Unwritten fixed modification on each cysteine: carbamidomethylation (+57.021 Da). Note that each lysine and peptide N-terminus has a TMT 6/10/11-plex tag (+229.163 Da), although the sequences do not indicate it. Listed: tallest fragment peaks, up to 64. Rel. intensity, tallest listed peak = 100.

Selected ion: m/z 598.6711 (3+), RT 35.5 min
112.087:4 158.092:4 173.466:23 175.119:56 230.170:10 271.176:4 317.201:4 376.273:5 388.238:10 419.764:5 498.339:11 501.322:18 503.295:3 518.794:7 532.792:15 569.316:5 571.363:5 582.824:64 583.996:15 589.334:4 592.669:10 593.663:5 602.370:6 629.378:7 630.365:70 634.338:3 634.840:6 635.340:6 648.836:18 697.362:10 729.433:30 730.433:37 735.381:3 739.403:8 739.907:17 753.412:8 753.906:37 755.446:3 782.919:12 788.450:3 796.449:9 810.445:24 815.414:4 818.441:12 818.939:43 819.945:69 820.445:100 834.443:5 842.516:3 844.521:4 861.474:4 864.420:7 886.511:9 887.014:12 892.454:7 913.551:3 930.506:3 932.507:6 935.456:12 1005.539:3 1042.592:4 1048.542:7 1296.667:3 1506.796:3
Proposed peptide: SAIEVLAETMPILR with a sodium ion in place of a proton (+21.982 Da) (unlocalised) - probable
Organism: Chaetomium thermophilum | Precursor neutral mass: 1792.991 Da
Ions assigned: 175.119 (y_1); 498.339 (y_4); 629.378 (y_5); 730.433 (y_6); 582.824 (y_10++); 739.403 (y_13++); 317.201 (b_1); 388.238 (b_2); 501.322 (b_3); 630.365 (b_4); 729.433 (b_5); 842.516 (b_6); 913.551 (b_7); 1296.667 (b_10); 1506.796 (b_12); 158.092 (y_1-NH3); 271.176 (y_2-NH3); 864.420 (y_7-NH3); 935.456 (y_8-NH3); 1048.542 (y_9-NH3); 602.370 (a_4); 592.669 (prec-H2O+++); 112.087 (imm(R-NH3)); 230.170 (intact tag)

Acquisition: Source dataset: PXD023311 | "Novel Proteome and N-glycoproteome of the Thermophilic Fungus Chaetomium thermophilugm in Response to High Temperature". The analysed material came from Thermochaetoides thermophila. Conditions of this sample: strain: CGMCC 3.17990; material: mycelium; medium: CCM medium; time: 3 days growth; temperature: 30, 50 and 55 °C mixed in one TMT set; fraction: 17. Digestion enzyme: trypsin. The spectra come from Q Exactive Plus, and fragmentation was by HCD.